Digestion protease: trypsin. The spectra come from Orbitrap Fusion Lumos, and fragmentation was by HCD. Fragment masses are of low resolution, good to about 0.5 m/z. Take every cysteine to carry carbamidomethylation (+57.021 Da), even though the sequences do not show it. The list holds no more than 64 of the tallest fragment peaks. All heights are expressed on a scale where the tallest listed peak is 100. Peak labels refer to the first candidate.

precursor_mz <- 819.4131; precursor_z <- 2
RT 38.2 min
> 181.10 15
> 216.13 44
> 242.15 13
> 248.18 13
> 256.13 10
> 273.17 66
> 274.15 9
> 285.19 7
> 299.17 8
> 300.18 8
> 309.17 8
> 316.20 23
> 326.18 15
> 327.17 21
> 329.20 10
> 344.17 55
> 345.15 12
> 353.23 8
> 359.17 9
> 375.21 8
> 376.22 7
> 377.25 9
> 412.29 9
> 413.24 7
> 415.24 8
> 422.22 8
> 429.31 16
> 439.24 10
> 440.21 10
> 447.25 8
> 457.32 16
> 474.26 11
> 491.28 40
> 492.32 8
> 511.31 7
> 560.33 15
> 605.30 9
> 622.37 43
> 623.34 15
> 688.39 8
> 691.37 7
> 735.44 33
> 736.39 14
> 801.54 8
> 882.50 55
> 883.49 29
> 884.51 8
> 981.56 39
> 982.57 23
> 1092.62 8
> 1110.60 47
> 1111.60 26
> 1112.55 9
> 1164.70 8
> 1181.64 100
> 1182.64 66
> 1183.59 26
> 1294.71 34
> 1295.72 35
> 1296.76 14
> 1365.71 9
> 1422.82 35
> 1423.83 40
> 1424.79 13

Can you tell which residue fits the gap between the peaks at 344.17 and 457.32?
The gap equals 113.15 and corresponds to leucine or isoleucine (L/I), which has a residue mass of 113.08.

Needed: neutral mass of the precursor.
1636.812 Da; that is (m/z − 1.00728) times 2.

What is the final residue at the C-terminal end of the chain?
The residue is lysine (K).

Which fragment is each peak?
216.13 is b2, 248.18 is y2, 256.13 is b3-NH3, 273.17 is b3, 316.20 is a4, 326.18 is b4-H2O, 327.17 is b4-NH3, 344.17 is b4, 359.17 is y3-H2O, 377.25 is y3, 429.31 is a5, 439.24 is b5-H2O, 457.32 is b5, 474.26 is y4-NH3, 491.28 is y4, 492.32 is y4 M+1, 511.31 is b6-NH3, 605.30 is y5-NH3, 622.37 is y5, 623.34 is y5 M+1, 735.44 is y6, 736.39 is y6 M+1, 882.50 is y7, 883.49 is y7 M+1, 981.56 is y8, 982.57 is y8 M+1, 1092.62 is y9-H2O, 1110.60 is y9, 1111.60 is y9 M+1, 1164.70 is y10-NH3, 1181.64 is y10, 1182.64 is y10 M+1, 1294.71 is y11, 1365.71 is y12, 1422.82 is y13

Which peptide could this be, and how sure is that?
SQGAIAEVFLMNETK, 99%

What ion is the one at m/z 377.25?
Ion y3 is the peak at m/z 377.25: the last 3 residues (ETK), charge 1+.

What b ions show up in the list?
b2, b3, b4 and b5.